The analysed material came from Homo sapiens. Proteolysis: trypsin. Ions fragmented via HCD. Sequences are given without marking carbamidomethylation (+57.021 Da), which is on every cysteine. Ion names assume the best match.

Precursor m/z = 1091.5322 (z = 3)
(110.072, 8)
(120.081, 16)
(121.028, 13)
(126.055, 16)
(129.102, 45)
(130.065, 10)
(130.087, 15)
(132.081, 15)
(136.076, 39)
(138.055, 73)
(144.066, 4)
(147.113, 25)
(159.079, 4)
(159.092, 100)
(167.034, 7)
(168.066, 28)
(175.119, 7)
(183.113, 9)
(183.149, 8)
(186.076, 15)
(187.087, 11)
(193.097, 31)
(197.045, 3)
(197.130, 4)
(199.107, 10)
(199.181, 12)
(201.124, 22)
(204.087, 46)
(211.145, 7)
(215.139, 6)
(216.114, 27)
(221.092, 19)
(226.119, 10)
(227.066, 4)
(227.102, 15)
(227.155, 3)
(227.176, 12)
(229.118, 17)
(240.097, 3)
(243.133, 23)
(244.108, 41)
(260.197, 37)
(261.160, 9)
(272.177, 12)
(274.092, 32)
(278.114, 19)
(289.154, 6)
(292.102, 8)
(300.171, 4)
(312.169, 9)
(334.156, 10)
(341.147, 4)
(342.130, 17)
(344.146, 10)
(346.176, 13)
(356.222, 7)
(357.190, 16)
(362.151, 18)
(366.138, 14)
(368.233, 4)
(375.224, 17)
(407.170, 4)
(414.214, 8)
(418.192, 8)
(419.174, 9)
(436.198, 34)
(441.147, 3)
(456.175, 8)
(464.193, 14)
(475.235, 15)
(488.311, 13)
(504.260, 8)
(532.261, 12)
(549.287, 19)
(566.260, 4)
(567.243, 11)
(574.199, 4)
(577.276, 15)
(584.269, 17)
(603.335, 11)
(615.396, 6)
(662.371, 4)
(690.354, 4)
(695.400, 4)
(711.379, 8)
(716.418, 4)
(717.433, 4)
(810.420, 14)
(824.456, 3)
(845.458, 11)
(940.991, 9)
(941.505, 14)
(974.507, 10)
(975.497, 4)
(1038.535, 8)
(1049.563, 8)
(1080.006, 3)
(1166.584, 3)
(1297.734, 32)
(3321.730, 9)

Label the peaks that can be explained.
y1 = 147.11, y2 = 260.20, y3 = 375.22, y4 = 488.31, y5 = 603.34, y6 = 716.42, y7 = 845.46, y8 = 974.51, y11 = 1297.73, y16++ = 940.99, b2 = 221.09, b3 = 278.11, b4 = 464.19, b5 = 577.28, b6 = 690.35, y1-H2O = 129.10, y1-NH3 = 130.09, a2 = 193.10, a4 = 436.20, int. DPE = 342.13, int. VED = 344.15, int. GWL = 357.19, int. YGW = 407.17, int. PEDN = 456.18, int. PEDNK = 584.27, int. PLLEEL = 695.40, imm(Y) = 136.08, imm(W) = 159.09

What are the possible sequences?
#1 GYGWLLEVEDDDPEDNKPLLEELDIDLK | very strong

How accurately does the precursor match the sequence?
The error is +2.7 ppm, given a calculated m/z of 1091.5293.

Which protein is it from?
Protein YIPF4 (YIPF4, Q9BSR8), residues 59 to 86.